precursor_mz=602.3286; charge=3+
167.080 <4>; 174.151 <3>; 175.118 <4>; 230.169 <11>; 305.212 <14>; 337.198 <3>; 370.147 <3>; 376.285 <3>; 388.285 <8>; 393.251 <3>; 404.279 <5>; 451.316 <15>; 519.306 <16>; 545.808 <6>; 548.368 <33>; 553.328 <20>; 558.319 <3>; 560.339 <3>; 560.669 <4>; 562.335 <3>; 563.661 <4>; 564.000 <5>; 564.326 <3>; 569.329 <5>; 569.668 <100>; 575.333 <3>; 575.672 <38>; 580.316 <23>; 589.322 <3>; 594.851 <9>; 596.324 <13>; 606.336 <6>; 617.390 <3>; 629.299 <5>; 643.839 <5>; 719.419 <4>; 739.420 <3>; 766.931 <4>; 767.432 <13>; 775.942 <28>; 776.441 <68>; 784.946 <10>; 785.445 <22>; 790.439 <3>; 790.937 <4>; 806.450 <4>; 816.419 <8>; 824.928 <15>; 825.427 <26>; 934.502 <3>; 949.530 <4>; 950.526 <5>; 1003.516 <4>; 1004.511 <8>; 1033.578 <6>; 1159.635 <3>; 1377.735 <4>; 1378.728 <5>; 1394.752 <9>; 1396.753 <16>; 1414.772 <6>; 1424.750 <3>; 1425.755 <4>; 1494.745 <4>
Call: (+304.21)-VDSLSQRS(+79.97)PK(+304.21) (prob. 99%)
Elemental formula: C62[13C]14H132N17[15N]4O26P
Calculated mass: 1803.9741 Da
Share of listed intensity explained: 39%
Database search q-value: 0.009
Observed mass: 1803.964 Da
Peptide ends: one end was not made by the enzyme
Order not shown by the fragments: none
Assignments:
mz,ion
305.212,tag ion
376.285,a1
404.279,b1
451.316,y1
519.306,b2
545.808,b7²⁺
548.368,y2
569.668,parent-H3PO4³⁺
580.316,b8-H3PO4²⁺
594.851,y8-H3PO4²⁺
596.324,parent-H2O³⁺
606.336,b3
617.390,y3-H3PO4
643.839,y8²⁺
719.419,b4
806.450,b5
934.502,b6
1159.635,b8-H3PO4

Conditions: Species listed for the study: Homo sapiens and Bos taurus. The sample was digested using trypsin. Fragmentation by HCD; spectra measured on Orbitrap Ascend.